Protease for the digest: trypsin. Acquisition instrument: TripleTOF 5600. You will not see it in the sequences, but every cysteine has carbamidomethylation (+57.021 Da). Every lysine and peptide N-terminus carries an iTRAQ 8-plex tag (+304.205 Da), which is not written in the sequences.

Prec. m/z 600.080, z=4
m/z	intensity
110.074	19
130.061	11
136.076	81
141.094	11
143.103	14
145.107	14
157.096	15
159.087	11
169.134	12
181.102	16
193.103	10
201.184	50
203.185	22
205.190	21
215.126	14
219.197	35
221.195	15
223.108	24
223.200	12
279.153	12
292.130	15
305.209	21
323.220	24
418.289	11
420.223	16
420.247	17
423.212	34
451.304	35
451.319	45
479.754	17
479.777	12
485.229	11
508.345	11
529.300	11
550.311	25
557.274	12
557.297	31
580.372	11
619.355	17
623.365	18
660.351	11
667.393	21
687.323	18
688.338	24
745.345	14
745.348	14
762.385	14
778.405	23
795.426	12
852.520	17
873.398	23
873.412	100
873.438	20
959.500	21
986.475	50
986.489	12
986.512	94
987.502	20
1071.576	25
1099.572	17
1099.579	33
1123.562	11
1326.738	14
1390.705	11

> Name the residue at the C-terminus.
K (lysine).

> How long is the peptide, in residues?
A total of 15 residues.

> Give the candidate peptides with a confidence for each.
* DHMGQLLYQLVQSEK	99%

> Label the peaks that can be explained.
| m/z | ion |
|---|---|
| 873.412 | b5 |
| 986.512 | b6 |
| 136.076 | imm(Y) |
| 451.319 | y1 |
| 1099.579 | b7 |
| 557.297 | b2 |
| 688.338 | b3 |
| 667.393 | y3 |
| 420.247 | b1 |
| 745.348 | b4 |
| 279.153 | b2++ |
| 529.300 | a2 |
| 660.351 | a3 |
| 1390.705 | b9 |

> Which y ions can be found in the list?
y1 and y3.

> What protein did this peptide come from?
Eukaryotic translation initiation factor 4 gamma 3 (EIF4G3, A0ABI8ALN3), residues 1522 to 1536.

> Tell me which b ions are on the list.
b1, b2, b3, b4, b5, b6, b7 and b9.